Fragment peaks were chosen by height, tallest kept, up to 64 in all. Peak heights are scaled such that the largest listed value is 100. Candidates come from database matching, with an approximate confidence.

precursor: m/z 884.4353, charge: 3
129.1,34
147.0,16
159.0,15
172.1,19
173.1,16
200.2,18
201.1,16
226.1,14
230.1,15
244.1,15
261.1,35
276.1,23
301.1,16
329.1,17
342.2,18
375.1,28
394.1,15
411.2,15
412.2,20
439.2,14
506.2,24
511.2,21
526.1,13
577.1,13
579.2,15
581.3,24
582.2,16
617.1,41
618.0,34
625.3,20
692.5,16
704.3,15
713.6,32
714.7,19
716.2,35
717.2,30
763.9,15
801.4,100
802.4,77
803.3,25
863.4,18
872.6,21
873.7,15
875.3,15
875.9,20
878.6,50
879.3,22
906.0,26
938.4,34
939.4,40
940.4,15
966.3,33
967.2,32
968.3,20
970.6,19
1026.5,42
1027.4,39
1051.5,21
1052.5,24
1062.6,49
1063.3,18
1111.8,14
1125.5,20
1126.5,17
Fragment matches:
172.1: a2
200.2: b2
301.1: b3
411.2: b4-18
412.2: b4-17
511.2: b5-17
579.2: y4
581.3: b6-18
692.5: y12(2+)
878.6: prec-18(3+)
906.0: y17(2+)
970.6: y18(2+) or b20-18(2+)
1051.5: y9-18
1052.5: y9-17
1062.6: y20(2+)
First choice: QATQVALEALTAAAQDNSSSDEKFR
Chance of being right: 90%
Modifications: none
Intensity explained: 22%
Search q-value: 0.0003
From protein: T-complex protein 1 subunit beta (CCT2, Q9W392)
Location: 132-156
Order taken from the database: Q1-A2, Q4-V5, A6-E8, A9-A13, A14-D21, E22-R25

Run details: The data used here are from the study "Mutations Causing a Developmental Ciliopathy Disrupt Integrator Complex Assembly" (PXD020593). Organisms in this study: Drosophila melanogaster and Homo sapiens. Enzymatic digestion was performed using trypsin. Which instrument? Orbitrap Fusion. Fragments were measured at unit resolution, so match them within 0.5 m/z.